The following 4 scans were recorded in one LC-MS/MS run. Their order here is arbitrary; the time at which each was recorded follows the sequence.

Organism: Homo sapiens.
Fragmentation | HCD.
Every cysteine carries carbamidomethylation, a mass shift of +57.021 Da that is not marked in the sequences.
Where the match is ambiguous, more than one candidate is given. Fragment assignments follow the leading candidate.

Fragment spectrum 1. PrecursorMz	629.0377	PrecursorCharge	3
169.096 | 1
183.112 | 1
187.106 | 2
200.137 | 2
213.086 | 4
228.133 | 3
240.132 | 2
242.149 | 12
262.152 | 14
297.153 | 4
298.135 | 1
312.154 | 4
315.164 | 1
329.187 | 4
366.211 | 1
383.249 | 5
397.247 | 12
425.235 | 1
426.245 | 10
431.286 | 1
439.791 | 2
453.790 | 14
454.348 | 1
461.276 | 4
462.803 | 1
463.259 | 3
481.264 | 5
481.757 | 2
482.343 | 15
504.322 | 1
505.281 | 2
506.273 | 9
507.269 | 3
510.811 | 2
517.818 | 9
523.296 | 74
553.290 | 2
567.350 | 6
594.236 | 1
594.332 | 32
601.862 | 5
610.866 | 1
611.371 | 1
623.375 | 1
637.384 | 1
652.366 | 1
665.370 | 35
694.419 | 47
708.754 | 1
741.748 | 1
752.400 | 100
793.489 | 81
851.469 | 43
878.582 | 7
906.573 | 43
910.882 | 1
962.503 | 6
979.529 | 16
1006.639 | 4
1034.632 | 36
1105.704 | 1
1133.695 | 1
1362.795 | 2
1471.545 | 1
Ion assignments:
329.187: y3
426.245: y4
523.296: y5
262.152: y5^2
594.332: y6
665.370: y7
752.400: y8
851.469: y9
979.529: y10
482.343: b4
694.419: b6
793.489: b7
397.247: b7^2
906.573: b8
453.790: b8^2
1034.632: b9
517.818: b9^2
1133.695: b10
567.350: b10^2
610.866: b11^2
1362.795: b13
506.273: y5-NH3
962.503: y10-NH3
481.264: y10-H2O^2
481.757: y10-NH3^2
601.862: b11-H2O^2
637.384: b12-H2O^2
454.348: a4
878.582: a8
1006.639: a9
1105.704: a10
169.096: int(AP)
187.106: int(VS)
200.137: int(QV-CO)
213.086: int(PD)
228.133: int(QV)
240.132: int(AAP)
242.149: int(LQ)
297.153: int(QVS-H2O)
312.154: int(PDV)
315.164: int(QVS)
425.235: int(VLPD)
652.366: int(PDVLQV)
611.371: b11^2 iso1
Hits:
1) LRVLPDVLQVSAAPPGPR 0.99
Recorded at 45.0 min

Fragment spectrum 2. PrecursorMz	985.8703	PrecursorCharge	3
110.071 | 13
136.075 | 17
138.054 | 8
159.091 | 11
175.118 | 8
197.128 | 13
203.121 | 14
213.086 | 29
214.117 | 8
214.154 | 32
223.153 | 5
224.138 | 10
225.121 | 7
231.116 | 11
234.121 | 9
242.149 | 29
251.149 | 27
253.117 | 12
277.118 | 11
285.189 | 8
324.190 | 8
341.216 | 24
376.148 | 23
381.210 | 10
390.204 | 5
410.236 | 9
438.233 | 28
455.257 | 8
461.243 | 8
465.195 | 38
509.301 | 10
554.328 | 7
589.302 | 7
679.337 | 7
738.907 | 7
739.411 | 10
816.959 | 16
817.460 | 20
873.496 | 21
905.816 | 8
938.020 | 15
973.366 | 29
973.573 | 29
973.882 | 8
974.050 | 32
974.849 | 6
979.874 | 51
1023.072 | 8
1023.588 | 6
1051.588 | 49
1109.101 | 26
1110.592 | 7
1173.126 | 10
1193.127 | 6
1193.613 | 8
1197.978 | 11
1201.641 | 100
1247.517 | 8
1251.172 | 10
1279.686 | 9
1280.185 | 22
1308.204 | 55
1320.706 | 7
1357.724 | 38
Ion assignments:
175.118: y1
1320.706: y14
738.907: y15^2
816.959: y17^2
873.496: y18^2
938.020: y19^2
1023.072: y21^2
1051.588: y22^2
1109.101: y23^2
1173.126: y24^2
1201.641: y25^2
1251.172: y26^2
1279.686: y27^2
1308.204: y28^2
1357.724: y29^2
242.149: b2
341.216: b3
455.257: b5
554.328: b6
739.411: b8
1193.127: y25-NH3^2
224.138: b2-H2O
225.121: b2-NH3
324.190: b3-NH3
381.210: b4-NH3
438.233: b5-NH3
214.154: a2
979.874: precursor-H2O^3
197.128: int(PV)
214.117: int(VGG)
817.460: y17^2 iso1
1280.185: y27^2 iso1
Hits:
1) QLVGGVGQDGVAELGVRPGGGPVSVELVGPR 0.99
Recorded at 46.7 min

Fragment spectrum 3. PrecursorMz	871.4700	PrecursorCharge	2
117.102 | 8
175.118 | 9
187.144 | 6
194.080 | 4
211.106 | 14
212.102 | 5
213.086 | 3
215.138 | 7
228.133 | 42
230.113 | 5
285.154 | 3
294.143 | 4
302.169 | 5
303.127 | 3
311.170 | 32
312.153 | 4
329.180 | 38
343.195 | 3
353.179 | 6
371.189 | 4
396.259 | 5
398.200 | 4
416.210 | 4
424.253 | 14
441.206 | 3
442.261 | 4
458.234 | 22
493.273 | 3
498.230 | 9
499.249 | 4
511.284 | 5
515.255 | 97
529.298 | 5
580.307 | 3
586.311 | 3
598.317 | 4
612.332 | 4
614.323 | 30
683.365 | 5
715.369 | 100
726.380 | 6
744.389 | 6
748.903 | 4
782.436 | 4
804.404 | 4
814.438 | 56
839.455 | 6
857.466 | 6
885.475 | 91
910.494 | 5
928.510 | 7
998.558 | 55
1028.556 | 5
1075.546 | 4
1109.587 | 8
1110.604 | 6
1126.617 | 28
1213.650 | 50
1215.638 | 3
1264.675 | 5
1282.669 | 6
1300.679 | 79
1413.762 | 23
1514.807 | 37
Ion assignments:
175.118: y1
458.234: y4
515.255: y5
614.323: y6
715.369: y7
814.438: y8
885.475: y9
998.558: y10
1126.617: y11
1213.650: y12
1300.679: y13
1413.762: y14
1514.807: y15
228.133: b2
329.180: b3
442.261: b4
529.298: b5
744.389: b7
857.466: b8
928.510: b9
441.206: y4-NH3
498.230: y5-NH3
1109.587: y11-NH3
1282.669: y13-H2O
748.903: y15-H2O^2
211.106: b2-NH3
311.170: b3-H2O
312.153: b3-NH3
424.253: b4-H2O
511.284: b5-H2O
598.317: b6-H2O
726.380: b7-H2O
839.455: b8-H2O
910.494: b9-H2O
1110.604: b11-H2O
187.144: int(TL-CO)
212.102: int(GPG)
215.138: int(TL)
230.113: int(QT)
302.169: int(TLS)
303.127: int(SSQ)
343.195: int(QTL)
416.210: int(LSSQ)
Hits:
1) VQTLSSQLAVTVGPGER 0.99
Recorded at 38.5 min

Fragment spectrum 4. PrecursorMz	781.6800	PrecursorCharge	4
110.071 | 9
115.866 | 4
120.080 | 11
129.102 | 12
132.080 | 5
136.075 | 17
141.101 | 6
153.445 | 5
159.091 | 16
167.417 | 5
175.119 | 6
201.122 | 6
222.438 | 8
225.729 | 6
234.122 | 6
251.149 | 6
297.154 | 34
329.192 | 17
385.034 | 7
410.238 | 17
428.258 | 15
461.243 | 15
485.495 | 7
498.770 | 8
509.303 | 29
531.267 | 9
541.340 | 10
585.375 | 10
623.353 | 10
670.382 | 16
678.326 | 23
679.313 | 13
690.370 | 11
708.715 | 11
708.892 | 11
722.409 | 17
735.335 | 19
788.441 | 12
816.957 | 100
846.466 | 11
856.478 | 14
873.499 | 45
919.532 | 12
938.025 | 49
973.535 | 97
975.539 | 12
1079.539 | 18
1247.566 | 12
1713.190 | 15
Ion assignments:
175.119: y1
329.192: y3
428.258: y4
541.340: y5
670.382: y6
856.478: y8
788.441: y16^2
816.957: y17^2
873.499: y18^2
938.025: y19^2
973.535: y20^2
297.154: b3
410.238: b4
509.303: b5
623.353: b7
722.409: b8
1079.539: b12
141.101: a2
Hits:
1) PAQLVGGVGQDGVAELGVRPGGGPVSVELVGPR 0.99
Recorded at 55.6 min